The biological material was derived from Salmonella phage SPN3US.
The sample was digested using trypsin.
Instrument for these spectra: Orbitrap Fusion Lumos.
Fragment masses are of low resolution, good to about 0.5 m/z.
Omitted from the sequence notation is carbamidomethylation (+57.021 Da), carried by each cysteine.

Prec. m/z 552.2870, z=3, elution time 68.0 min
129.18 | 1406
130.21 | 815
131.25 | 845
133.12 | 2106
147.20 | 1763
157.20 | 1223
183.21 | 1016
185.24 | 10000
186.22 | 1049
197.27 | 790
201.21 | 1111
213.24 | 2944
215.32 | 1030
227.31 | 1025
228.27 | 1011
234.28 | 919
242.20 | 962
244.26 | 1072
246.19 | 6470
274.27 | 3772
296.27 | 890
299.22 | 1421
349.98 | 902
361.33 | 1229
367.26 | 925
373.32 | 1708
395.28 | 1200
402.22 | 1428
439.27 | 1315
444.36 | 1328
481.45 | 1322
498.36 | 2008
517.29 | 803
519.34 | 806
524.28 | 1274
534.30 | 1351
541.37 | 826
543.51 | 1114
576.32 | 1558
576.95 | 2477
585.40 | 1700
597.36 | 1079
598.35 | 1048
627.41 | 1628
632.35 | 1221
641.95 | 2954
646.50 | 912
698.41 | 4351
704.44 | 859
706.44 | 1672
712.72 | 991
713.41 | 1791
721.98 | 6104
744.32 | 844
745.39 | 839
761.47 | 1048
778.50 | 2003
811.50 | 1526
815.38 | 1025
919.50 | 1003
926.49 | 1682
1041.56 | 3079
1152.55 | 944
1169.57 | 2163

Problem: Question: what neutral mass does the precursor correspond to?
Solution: The value is 1653.839 Da, the product of (m/z − 1.00728) and 3.

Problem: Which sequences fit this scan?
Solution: VLCLQDDIAEHTLK
Match confidence: high, 99%
Not ruled out: none

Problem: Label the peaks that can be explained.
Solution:
129.18	y1-H2O
147.20	y1
185.24	a2
213.24	b2
242.20	y2-H2O
349.98	y6^2
361.33	y3
373.32	b3
498.36	y4
585.40	y10^2
597.36	b5-NH3
627.41	y5
641.95	y11^2
698.41	y6
721.98	y12^2
778.50	y13^2
811.50	y7
926.49	y8
1041.56	y9
1152.55	y10-NH3
1169.57	y10

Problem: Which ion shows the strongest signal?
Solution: The identity of the m/z 185.24 peak is a2: the first 2 residues (VL), charge 1+, minus CO.

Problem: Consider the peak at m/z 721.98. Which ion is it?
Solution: The ion observed at m/z 721.98 is y12^2. It represents the last 12 residues (CLQDDIAEHTLK), charge 2+.

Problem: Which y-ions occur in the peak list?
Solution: y1, y3, y4, y5, y6, y7, y8, y9, y10, y11, y12 and y13.

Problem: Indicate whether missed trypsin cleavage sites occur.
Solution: Count: 0.